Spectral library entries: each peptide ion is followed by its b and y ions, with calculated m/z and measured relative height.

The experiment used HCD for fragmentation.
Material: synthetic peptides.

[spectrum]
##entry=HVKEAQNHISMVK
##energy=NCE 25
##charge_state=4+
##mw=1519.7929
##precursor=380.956
# mass/charge,rel_int,annotation
147.113,188,y1
237.135,188,b2
246.181,145,y2
247.640,43,b4(2+)
283.158,29,b5(2+)
289.173,58,y5(2+)
315.495,130,b8(3+)
353.189,58,b9(3+)
357.702,29,y6(2+)
382.200,261,b10(3+)
404.209,29,b7(2+)
414.723,29,y7(2+)
425.880,29,b11(3+)
461.919,43,y12(3+)
464.254,710,y4
472.738,1000,b8(2+)
478.753,29,y8(2+)
514.271,72,y9(2+)
529.281,43,b9(2+)
572.797,203,b10(2+)
577.338,101,y5
578.793,29,y10(2+)
638.317,116,b11(2+)
807.411,58,b7

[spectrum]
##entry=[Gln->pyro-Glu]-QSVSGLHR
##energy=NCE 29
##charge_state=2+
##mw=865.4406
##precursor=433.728
# mass/charge,rel_int,annotation
175.119,440,y1
199.071,60,b2
241.645,180,y4(2+)
285.161,1000,y5(2+)
298.140,140,b3
312.178,650,y2
334.696,190,y6(2+)
378.212,40,y7(2+)
385.172,140,b4
425.262,150,y3
442.193,70,b5
482.283,650,y4
555.277,10,b6
569.315,790,y5
668.384,30,y6
692.336,30,b7

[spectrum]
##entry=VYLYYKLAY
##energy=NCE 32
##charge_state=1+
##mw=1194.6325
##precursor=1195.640
# mass/charge,rel_int,annotation
182.081,20,y1
253.118,20,y2
263.139,810,b2
376.223,1000,b3
494.297,230,y4
539.286,340,b4
657.361,120,y5
702.350,110,b5
820.424,20,y6
830.445,70,b6
933.508,10,y7
943.529,460,b7
1014.566,180,b8

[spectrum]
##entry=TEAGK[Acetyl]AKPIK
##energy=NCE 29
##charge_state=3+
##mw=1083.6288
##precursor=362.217
# mass/charge,rel_int,annotation
147.113,800,y1
231.098,480,b2
260.197,130,y2
278.694,20,y5(2+)
302.135,20,b3
357.250,1000,y3
363.747,370,y6(2+)
392.258,950,y7(2+)
427.777,970,y8(2+)
485.345,240,y4
492.298,90,y9(2+)
556.382,640,y5
726.487,130,y6
783.509,240,y7
854.546,20,y8

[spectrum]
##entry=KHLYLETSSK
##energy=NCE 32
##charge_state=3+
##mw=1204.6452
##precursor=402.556
# mass/charge,rel_int,annotation
147.113,1000,y1
234.145,654,y2
266.161,308,b2
321.177,577,y3
328.200,115,b5(2+)
379.245,269,b3
414.211,77,y7(2+)
422.225,731,y4
542.309,500,b4
551.267,577,y5
655.393,192,b5
664.351,231,y6

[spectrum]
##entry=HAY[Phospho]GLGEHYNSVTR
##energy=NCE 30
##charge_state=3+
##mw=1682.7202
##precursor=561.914
# mass/charge,rel_int,annotation
175.119,220,y1
209.103,290,b2
375.235,40,y3
438.720,420,y7(2+)
452.133,80,b3
462.267,180,y4
473.184,710,b8(2+)
531.752,120,y9(2+)
554.716,50,b9(2+)
576.310,680,y5
588.294,50,y10(2+)
611.737,50,b10(2+)
616.805,190,y11(2+)
622.238,120,b5
655.253,30,b11(2+)
679.260,170,b6
738.319,410,y12(2+)
739.373,1000,y6
773.838,560,y13(2+)
808.303,630,b7
876.432,160,y7
945.361,40,b8
1062.496,50,y9